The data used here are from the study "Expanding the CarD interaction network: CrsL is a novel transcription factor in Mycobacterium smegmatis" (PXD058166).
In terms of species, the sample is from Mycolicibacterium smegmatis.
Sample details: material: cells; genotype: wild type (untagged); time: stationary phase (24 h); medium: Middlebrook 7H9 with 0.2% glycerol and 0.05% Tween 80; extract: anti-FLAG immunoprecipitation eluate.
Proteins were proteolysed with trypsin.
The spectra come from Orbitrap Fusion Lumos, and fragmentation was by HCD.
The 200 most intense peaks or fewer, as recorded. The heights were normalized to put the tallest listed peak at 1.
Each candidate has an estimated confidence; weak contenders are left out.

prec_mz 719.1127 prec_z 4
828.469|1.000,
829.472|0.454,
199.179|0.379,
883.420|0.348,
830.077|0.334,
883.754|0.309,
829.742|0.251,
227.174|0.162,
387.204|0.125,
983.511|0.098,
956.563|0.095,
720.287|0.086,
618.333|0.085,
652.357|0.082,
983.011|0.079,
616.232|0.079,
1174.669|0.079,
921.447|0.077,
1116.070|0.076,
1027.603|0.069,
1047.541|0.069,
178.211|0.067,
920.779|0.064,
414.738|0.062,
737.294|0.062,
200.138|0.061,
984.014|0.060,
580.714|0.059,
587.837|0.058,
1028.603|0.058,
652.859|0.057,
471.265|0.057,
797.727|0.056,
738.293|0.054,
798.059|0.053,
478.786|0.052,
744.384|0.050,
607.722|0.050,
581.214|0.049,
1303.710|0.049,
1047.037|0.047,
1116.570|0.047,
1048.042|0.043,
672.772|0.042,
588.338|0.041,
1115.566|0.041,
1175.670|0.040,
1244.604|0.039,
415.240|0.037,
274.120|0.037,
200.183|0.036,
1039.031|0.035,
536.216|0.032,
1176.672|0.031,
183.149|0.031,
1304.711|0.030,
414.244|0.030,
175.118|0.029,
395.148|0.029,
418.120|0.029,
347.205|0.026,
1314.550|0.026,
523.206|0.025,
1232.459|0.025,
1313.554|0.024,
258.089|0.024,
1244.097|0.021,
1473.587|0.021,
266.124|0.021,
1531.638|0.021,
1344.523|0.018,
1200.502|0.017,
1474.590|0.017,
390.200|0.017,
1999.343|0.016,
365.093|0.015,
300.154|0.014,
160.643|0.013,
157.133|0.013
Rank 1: ILC[Carbamidomethyl]PC[Carbamidomethyl]HQSQFDALEFAKPIFGPAAR
Match probability: 99%
Molecular formula: C130H197N35O35S2; Mass error: +2.2 ppm
Ion assignments: 175.118 = y1 | 199.179 = a2 | 200.138 = internal-AK | 200.183 = a2 13C | 227.174 = b2 | 258.089 = internal-C[Carbamidomethyl]P | 266.124 = internal-HQ | 274.120 = internal-LC[Carbamidomethyl] | 300.154 = internal-DAL | 347.205 = internal-FAK | 387.204 = b3 | 390.200 = internal-LEF | 395.148 = internal-PC[Carbamidomethyl]H | 414.244 = y4 | 414.738 = y8 2+ | 415.240 = y8 2+ 13C | 418.120 = internal-C[Carbamidomethyl]PC[Carbamidomethyl] | 471.265 = y5 | 478.786 = y9 2+ | 523.206 = internal-PC[Carbamidomethyl]HQ | 587.837 = y11 2+ | 588.338 = y11 2+ 13C | 618.333 = y6 | 652.357 = y12 2+ | 652.859 = y12 2+ 13C | 738.293 = internal-PC[Carbamidomethyl]HQSQ | 828.469 = y8 | 829.472 = y8 13C | 829.742 = y22 3+ | 830.077 = y22 3+ 13C | 920.779 = y24 3+ | 956.563 = y9 | 983.011 = y18 2+ | 983.511 = y18 2+ 13C | 984.014 = y18 2+ 13C2 | 1027.603 = y10 | 1028.603 = y10 13C | 1047.037 = y19 2+ | 1047.541 = y19 2+ 13C | 1048.042 = y19 2+ 13C2 | 1115.566 = y20 2+ | 1116.070 = y20 2+ 13C | 1116.570 = y20 2+ 13C2 | 1174.669 = y11 | 1175.670 = y11 13C | 1176.672 = y11 13C2 | 1303.710 = y12 | 1304.711 = y12 13C